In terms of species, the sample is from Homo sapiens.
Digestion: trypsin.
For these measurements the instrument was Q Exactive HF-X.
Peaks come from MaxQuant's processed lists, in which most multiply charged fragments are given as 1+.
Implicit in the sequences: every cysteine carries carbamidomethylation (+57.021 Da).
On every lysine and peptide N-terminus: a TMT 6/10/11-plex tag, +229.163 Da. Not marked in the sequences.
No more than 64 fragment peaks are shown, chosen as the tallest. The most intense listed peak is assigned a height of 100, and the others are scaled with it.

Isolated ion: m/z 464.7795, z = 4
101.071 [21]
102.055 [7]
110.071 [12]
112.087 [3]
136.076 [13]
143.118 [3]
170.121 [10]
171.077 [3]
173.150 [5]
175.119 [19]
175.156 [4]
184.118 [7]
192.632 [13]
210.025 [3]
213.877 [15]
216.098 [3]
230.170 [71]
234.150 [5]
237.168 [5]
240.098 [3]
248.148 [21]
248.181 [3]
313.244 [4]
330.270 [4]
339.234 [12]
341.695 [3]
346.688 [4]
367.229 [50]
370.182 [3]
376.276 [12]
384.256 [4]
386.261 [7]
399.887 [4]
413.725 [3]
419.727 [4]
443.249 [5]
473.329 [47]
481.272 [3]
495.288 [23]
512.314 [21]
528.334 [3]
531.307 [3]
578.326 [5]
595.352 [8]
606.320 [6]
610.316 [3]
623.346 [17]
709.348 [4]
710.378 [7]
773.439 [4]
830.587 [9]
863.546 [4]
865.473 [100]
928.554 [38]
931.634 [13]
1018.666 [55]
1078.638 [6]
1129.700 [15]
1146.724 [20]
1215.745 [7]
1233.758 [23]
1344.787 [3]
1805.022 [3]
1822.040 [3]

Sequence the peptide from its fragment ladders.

With m/z 464.7795 and charge 4+, the precursor has a neutral mass of 1855.089 Da.

y series (read from the C-terminus; start 19.018, water plus a proton):
y1 376.276: +357.258 = K(+229.16)
y2 473.329: +97.053 = P
y3 830.587: +357.258 = K(+229.16)
y4 931.634: +101.047 = T
y5 1018.666: +87.032 = S
y6 1146.724: +128.058 = Q
y7 1233.758: +87.034 = S
Step from the final y ion to the whole peptide (MH+): 622.34 = a gap, not read here

b ions read from the N-terminal end; the starting point is a proton (1.007):
b1 367.229: +366.222 = H with the terminal +229.16
b2 495.288: +128.059 = Q
b3 623.346: +128.058 = Q
b4 710.378: +87.032 = S

We match the spectrum to HQQSQSTKPK, calculated mass 1855.088 Da.

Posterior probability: 99%
Assignments: 376.28: y1 +K, 473.33: y2 +P, 237.17: y2²⁺, 830.59: y3 +K, 931.63: y4 +T, 1018.67: y5 +S, 1146.72: y6 +Q, 1233.76: y7 +S, 367.23: b1 +H, 184.12: b1²⁺, 495.29: b2 +Q, 248.15: b2²⁺, 623.35: b3 +Q, 710.38: b4 +S, 1129.70: y6-NH3, 1215.75: y7-H2O, 1344.79: y8-NH3, 606.32: b3-NH3, 346.69: b4-H2O²⁺, 339.23: a1, 595.35: a3, 928.55: parent²⁺, 216.10: internal QS, 101.07: imm Q, 110.07: imm H, 230.17: intact tag